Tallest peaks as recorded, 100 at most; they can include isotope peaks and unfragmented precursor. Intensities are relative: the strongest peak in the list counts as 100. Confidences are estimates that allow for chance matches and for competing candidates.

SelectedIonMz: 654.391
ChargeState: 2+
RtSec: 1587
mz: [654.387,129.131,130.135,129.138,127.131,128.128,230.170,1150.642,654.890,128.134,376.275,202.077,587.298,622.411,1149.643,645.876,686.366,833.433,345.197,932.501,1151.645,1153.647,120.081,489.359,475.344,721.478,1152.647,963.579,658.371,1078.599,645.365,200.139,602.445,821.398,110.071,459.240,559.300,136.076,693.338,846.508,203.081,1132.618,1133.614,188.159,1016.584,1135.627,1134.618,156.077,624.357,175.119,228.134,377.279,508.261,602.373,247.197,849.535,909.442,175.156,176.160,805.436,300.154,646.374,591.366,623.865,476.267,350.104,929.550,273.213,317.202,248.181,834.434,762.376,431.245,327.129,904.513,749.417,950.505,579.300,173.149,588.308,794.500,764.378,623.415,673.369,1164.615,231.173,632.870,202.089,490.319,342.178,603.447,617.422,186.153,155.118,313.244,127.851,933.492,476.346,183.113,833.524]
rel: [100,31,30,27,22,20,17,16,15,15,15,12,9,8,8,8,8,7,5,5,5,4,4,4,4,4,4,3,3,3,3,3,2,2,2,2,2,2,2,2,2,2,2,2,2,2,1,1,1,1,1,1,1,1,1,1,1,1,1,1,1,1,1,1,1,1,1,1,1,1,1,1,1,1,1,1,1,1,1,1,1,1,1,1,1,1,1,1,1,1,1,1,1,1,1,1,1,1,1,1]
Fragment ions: 376.275 is y1, 475.344 is y2, 622.411 is y3, 721.478 is y4, 849.535 is y5, 963.579 is y6, 345.197 is b1, 459.240 is b2, 587.298 is b3, 686.366 is b4, 833.433 is b5, 932.501 is b6, 317.202 is a1, 431.245 is a2, 559.300 is a3, 658.371 is a4, 805.436 is a5, 904.513 is a6, 645.876 is precursor-NH3++, 654.387 is precursor++, 342.178 is internal NQV, 120.081 is imm F, 230.170 is tag ion, 127.131 is reporter ion, 128.128 is reporter ion, 128.134 is reporter ion, 129.131 is reporter ion, 129.138 is reporter ion, 130.135 is reporter ion, 231.173 is tag ion isotope, 377.279 is y1 isotope, 476.346 is y2 isotope, 623.415 is y3 isotope, 646.374 is precursor-NH3++ isotope, 654.890 is precursor++ isotope, 834.434 is b5 isotope
Call: [TMT6plex]-DNQVFVK[TMT6plex], 99%
PTMs: a TMT 6/10/11-plex tag on the N-terminus and a TMT 6/10/11-plex tag on K7
Calculated mass: 1306.7651 Da
Backbone bonds with an ion: 6 of 6
Precursor neutral mass: 1306.767 Da
Residues the ladder does not order: none

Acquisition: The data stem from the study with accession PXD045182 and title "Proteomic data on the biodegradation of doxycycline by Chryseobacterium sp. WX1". Sampled organism(s): Chryseobacterium sp. P567. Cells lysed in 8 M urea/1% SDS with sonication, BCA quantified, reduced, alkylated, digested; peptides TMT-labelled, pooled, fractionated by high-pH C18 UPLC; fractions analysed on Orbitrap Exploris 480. Recorded for this sample: strain: WX1; material: cells; time: 24 h; medium: doxycycline degradation medium. Protease used: trypsin. Acquisition: HCD on Orbitrap Exploris 480.